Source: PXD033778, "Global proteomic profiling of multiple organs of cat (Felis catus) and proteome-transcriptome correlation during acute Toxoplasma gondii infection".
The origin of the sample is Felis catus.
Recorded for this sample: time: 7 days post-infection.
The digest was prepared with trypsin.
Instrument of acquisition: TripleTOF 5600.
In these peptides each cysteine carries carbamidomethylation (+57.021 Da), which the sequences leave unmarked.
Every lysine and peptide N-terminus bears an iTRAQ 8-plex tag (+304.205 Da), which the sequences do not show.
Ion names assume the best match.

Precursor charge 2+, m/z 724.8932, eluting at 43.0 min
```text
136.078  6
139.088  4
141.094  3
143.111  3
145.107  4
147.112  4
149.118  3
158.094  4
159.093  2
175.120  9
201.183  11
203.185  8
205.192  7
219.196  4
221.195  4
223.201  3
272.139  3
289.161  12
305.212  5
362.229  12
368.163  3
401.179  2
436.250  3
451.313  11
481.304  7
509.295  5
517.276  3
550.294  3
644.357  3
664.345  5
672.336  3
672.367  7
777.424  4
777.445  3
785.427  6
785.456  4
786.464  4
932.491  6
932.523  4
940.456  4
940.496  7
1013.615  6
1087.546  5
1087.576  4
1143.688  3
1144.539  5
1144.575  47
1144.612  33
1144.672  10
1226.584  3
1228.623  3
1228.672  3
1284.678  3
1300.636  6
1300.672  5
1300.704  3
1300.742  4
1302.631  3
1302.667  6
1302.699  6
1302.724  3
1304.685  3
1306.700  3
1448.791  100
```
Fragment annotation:
175.12 y1
289.16 y3
517.28 y5
664.35 y6
777.42 y7
940.50 y8
1087.55 y9
362.23 b1
509.30 b2
672.37 b3
785.46 b4
932.52 b5
158.09 y1-NH3
272.14 y3-NH3
401.18 y4-NH3
481.30 a2
1448.79 prec
136.08 Y immonium
305.21 intact tag
Best match: GFYLFVEGGR (very high)
Precursor error: -3.3 ppm
Matched intensity: 43%
Bond coverage: 7 of 9
Measured neutral mass: 1447.772 Da
Order not fixed by the main ion series: V6-E7